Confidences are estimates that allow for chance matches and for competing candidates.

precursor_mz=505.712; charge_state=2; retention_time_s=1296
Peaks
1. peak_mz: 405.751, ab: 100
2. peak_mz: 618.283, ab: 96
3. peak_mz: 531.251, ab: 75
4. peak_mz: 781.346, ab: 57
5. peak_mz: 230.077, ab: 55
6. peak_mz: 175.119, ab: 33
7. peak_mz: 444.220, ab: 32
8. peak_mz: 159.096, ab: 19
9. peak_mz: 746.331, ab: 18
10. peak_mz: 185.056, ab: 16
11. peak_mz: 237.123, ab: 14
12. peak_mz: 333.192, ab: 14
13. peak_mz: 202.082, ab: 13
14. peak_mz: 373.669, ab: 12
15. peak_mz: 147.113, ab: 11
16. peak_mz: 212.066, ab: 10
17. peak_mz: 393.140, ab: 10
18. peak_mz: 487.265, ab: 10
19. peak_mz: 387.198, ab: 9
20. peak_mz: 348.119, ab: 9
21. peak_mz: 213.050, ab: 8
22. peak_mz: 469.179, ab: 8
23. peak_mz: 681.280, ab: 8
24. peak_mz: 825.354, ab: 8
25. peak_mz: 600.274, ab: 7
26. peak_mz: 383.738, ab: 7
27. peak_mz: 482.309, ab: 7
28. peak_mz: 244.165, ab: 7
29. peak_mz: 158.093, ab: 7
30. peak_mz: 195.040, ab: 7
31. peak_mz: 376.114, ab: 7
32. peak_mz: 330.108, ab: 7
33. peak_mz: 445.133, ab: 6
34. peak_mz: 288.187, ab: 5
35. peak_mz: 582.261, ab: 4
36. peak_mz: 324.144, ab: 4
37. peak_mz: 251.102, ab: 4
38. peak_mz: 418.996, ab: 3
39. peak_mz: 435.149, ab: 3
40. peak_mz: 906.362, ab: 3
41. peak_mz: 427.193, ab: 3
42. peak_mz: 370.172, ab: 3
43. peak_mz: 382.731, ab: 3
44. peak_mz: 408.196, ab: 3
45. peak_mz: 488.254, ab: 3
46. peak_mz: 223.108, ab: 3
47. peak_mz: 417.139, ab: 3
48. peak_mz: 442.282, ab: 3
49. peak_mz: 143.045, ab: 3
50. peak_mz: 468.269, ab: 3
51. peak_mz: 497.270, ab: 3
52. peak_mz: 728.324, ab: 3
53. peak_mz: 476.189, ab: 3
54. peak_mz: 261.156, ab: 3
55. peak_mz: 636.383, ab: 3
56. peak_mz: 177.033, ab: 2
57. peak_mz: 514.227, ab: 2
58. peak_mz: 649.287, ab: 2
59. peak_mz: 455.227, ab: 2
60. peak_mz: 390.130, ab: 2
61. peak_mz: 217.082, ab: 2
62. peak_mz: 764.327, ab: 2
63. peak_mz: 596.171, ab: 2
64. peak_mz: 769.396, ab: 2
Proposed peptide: DNYSSGPDR (99%)
Modifications: none | Elemental formula: C40H59N13O18 | Matched intensity: 55% | Bond coverage: 6 of 8 | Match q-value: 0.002 | Precursor neutral mass: 1009.409 Da | Order not fixed by the main ion series: D1-N2, P7-D8
Fragment matches:
175.119: y1
387.198: y3
444.220: y4
531.251: y5
618.283: y6
781.346: y7
230.077: b2
393.140: b3
158.093: y1-NH3
370.172: y3-NH3
427.193: y4-NH3
514.227: y5-NH3
600.274: y6-H2O
764.327: y7-NH3
212.066: b2-H2O
213.050: b2-NH3
376.114: b3-NH3
202.082: a2
223.108: YS-CO internal
251.102: YS internal

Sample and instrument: The sample was taken from Arabidopsis thaliana. Proteolysis: trypsin.